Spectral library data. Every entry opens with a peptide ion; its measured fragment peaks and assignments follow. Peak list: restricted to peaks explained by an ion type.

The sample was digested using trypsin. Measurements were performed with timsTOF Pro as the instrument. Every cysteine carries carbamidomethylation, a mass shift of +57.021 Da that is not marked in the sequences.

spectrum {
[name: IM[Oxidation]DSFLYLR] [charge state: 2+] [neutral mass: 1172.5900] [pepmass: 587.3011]
mz Abund annotation
1060.509 25 y8
1042.504 3 y8-H2O
996.511 60 y8-CH4SO
913.474 100 y7
895.458 9 y7-H2O
798.447 72 y6
780.432 6 y6-H2O
711.416 41 y5
592.239 1 b5-H2O
564.348 27 y4
555.803 7 precursor-CH4SO++ M+1
555.297 7 precursor-CH4SO++
547.323 2 y4-NH3
546.256 2 b5-CH4SO
463.216 2 DSFL internal
463.184 1 b4
451.264 15 y3
434.237 7 y3-NH3
399.185 2 b4-CH4SO
376.154 6 b3
350.134 2 DSF internal
350.101 2 M[Oxidation]DS internal
348.191 1 SFL internal
332.122 3 DSF-H2O internal
332.089 1 M[Oxidation]DS-H2O internal
288.201 2 y2
271.175 4 y2-NH3
263.069 5 M[Oxidation]D internal
261.126 1 b2
}
Confidence: 99%

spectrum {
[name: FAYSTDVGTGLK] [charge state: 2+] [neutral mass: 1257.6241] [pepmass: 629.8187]
mz Abund annotation
1111.557 19 y11
1093.550 2 y11-H2O
1040.522 62 y10
1022.518 3 y10-H2O
877.460 100 y9
859.447 11 y9-H2O
790.428 57 y8
772.415 6 y8-H2O
689.380 28 y7
671.363 4 y7-H2O
574.353 37 y6
556.345 2 y6-H2O
475.284 29 y5
469.205 2 b4
467.175 5 YSTD internal
418.262 5 y4
403.183 1 STDV internal
400.254 4 y4-H2O
395.713 2 y8++
382.172 4 b3
373.168 1 TDVG internal
329.179 1 GTGL internal
317.216 6 y3
315.162 2 VGTG internal
260.197 2 y2
219.112 1 b2
}
Confidence: 99%

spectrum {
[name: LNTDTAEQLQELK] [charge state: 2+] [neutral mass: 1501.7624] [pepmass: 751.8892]
mz Abund annotation
1502.768 100 precursor
1389.687 9 y12
1371.665 12 y12-H2O
1356.670 4 b12
1275.642 26 y11
1257.633 10 y11-H2O
1243.591 3 b11
1174.594 13 y10
1114.549 2 b10
1059.567 15 y9
987.477 3 b9 M+1
986.480 2 b9
969.455 2 b9-NH3
968.479 1 b9-H2O
958.518 16 y8
887.480 16 y7
873.393 6 b8
869.471 2 y7-H2O
856.365 2 b8-NH3
855.385 3 b8-H2O
758.439 15 y6
745.336 3 b7
741.411 2 y6-NH3
727.324 2 b7-H2O
686.337 6 y12-H2O++
630.381 11 y5
629.321 10 y11-H2O++
616.300 3 b6
599.266 3 b6-NH3
598.284 3 b6-H2O
545.252 3 b5
530.286 2 y9++
528.227 3 b5-NH3
527.245 2 b5-H2O
517.298 6 y4
444.206 5 b4
426.197 1 b4-H2O
389.237 9 y3
371.224 2 y3-H2O
371.191 2 EQL internal
329.182 2 b3
260.198 1 y2
228.135 1 b2
211.110 1 b2-NH3
}
Confidence: 99%

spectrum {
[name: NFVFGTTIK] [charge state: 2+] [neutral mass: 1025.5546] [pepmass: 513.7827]
mz Abund annotation
912.516 8 y8
765.446 47 y7
747.430 7 y7-H2O
666.381 100 y6
648.373 7 y6-H2O
519.315 36 y5
490.253 4 b4-H2O
451.232 3 FVFG internal
407.195 4 FGTT internal
373.205 4 GTTI internal
361.241 12 y3
361.187 6 b3
343.231 7 y3-H2O
343.175 3 b3-H2O
262.118 11 b2
}
Confidence: 99%

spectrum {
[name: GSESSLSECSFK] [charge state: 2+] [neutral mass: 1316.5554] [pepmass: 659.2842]
mz Abund annotation
1155.493 6 y10-H2O
1044.464 25 y9
1026.460 6 y9-H2O
957.429 34 y8
939.413 5 y8-H2O
870.399 43 y7
852.396 2 y7-H2O
757.316 100 y6
670.283 27 y5
650.279 14 precursor-H2O++
621.765 1 y11-H2O++
543.241 2 b6-H2O
541.242 13 y4
464.141 2 SECS internal
448.169 3 b5
381.209 8 y3
343.122 4 b4-H2O
294.180 5 y2
290.080 2 EC internal
256.093 2 b3-H2O
}
Confidence: 99%